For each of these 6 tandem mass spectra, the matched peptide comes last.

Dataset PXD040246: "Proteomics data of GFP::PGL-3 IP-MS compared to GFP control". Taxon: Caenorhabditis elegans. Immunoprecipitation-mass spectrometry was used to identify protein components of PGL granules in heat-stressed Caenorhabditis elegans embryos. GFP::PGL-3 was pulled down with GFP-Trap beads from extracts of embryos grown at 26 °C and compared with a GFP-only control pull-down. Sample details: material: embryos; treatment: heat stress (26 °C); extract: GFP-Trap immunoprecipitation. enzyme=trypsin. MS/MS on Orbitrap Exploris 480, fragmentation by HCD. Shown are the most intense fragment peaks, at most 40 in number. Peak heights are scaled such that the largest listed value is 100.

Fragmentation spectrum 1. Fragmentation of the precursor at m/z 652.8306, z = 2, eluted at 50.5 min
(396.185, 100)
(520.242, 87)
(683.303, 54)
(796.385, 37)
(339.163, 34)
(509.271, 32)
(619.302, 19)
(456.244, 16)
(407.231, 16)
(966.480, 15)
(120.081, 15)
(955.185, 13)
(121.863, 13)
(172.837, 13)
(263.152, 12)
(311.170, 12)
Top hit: [Gln->pyro-Glu]-QNLGLLYPM[Oxidation]EK
How sure: 99%
Next best: nothing close
Identified fragments: b4 = 396.185, y4 = 520.242, y5 = 683.303, y6 = 796.385, b3 = 339.163, b5 = 509.271, y5-CH4SO = 619.302, y4-CH4SO = 456.244, y8 = 966.480, a3 = 311.170

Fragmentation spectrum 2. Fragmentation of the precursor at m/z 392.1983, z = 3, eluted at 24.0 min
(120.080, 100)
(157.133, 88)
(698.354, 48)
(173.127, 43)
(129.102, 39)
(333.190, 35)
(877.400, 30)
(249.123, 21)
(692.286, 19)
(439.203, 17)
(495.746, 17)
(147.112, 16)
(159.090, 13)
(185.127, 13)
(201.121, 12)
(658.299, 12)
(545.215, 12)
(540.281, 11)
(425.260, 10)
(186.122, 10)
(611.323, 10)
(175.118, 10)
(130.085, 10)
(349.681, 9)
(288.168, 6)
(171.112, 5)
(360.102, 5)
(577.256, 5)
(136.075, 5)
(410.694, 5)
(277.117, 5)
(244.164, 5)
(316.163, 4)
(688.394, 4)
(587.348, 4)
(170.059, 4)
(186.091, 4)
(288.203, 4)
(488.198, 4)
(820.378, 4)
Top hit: FESISADHIR
How sure: 99%
Next best: nothing close
Identified fragments: F immonium = 120.080, y6 = 698.354, a2 = 249.123, y4 = 540.281, y3 = 425.260, y5 = 611.323, y1 = 175.118, y6++ = 349.681, b2 = 277.117, y2 = 288.203

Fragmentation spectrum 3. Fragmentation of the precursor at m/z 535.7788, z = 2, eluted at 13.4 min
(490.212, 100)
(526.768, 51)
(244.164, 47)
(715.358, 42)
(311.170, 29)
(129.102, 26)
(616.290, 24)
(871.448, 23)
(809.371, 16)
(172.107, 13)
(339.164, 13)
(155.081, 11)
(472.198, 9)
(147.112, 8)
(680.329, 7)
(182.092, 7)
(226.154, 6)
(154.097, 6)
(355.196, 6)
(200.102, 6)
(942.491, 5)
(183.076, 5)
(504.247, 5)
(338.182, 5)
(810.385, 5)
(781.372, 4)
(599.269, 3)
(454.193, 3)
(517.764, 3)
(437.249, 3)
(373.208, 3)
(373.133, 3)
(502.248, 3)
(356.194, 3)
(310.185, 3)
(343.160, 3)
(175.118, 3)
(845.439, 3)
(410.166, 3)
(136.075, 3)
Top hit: QAGVVNEEPK
How sure: 99%
Next best: nothing close
Identified fragments: precursor-H2O++ = 526.768, y2 = 244.164, y6 = 715.358, y1-H2O = 129.102, y5 = 616.290, y8 = 871.448, b8-H2O = 809.371, a2 = 172.107, b4-NH3 = 339.164, int. VNEE = 472.198, y1 = 147.112, b7-H2O = 680.329, b2-H2O = 182.092, y2-H2O = 226.154, y3-H2O = 355.196, b2 = 200.102, y9 = 942.491, b2-NH3 = 183.076, b4-H2O = 338.182, y5-NH3 = 599.269, b5-H2O = 437.249, y3 = 373.208, int. NEE = 373.133, y4 = 502.248, b4 = 356.194, int. VNE = 343.160

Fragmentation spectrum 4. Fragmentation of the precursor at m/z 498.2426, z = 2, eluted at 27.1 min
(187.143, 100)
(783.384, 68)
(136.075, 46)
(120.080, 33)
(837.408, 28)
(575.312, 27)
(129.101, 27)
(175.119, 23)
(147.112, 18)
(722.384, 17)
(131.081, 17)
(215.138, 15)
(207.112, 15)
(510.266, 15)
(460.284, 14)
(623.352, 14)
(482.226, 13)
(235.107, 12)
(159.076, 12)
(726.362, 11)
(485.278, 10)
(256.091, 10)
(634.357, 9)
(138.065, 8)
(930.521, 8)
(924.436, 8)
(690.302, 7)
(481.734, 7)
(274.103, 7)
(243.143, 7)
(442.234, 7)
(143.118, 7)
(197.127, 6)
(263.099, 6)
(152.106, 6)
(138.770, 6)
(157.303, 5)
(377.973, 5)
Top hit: ASDFDTALR
How sure: 98%
Next best: nothing close
Identified fragments: F immonium = 120.080, y7 = 837.408, y5 = 575.312, y1 = 175.119, y6 = 722.384, a2 = 131.081, y4 = 460.284, b2 = 159.076, b3-H2O = 256.091, y8 = 924.436, b3 = 274.103

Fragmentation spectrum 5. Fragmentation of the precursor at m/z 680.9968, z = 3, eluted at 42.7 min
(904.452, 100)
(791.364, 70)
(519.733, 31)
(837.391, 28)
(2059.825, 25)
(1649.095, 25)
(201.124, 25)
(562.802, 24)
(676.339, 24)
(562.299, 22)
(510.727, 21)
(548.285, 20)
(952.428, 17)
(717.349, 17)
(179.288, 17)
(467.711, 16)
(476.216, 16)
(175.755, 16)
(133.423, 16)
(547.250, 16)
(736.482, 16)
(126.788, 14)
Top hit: KHDNDNLNSVIDQMELR
How sure: 90%
Next best: nothing close
Identified fragments: y7 = 904.452, y6 = 791.364, b9++ = 519.733, b7 = 837.391, y5 = 676.339, b9-H2O++ = 510.727, y4 = 548.285, b8-NH3++ = 467.711, b8++ = 476.216

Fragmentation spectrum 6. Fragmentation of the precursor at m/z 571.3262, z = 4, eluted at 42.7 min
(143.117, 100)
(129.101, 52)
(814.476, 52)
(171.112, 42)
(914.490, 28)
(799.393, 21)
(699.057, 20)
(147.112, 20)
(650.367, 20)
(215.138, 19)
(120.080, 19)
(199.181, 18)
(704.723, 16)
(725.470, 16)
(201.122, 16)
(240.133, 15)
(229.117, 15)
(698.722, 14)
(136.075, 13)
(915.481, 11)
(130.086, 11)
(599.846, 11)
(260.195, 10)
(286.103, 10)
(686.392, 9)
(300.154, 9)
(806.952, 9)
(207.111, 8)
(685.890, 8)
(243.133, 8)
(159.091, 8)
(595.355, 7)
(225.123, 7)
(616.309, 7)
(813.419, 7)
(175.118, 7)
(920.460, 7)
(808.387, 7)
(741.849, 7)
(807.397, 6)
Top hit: AVELEKELATGAQKPFPNVIK
How sure: 90%
Next best: nothing close
Identified fragments: a2 = 143.117, y1-H2O = 129.101, y7 = 814.476, b2 = 171.112, y1 = 147.112, y12++ = 650.367, int. EL-CO = 215.138, F immonium = 120.080, y19+++ = 704.723, int. VE-CO = 201.122, int. VE = 229.117, y1-NH3 = 130.086, y11++ = 599.846, y2 = 260.195, y13++ iso1 = 686.392, b3 = 300.154, y15++ = 806.952, y13++ = 685.890, int. EL = 243.133, int. EL-H2O = 225.123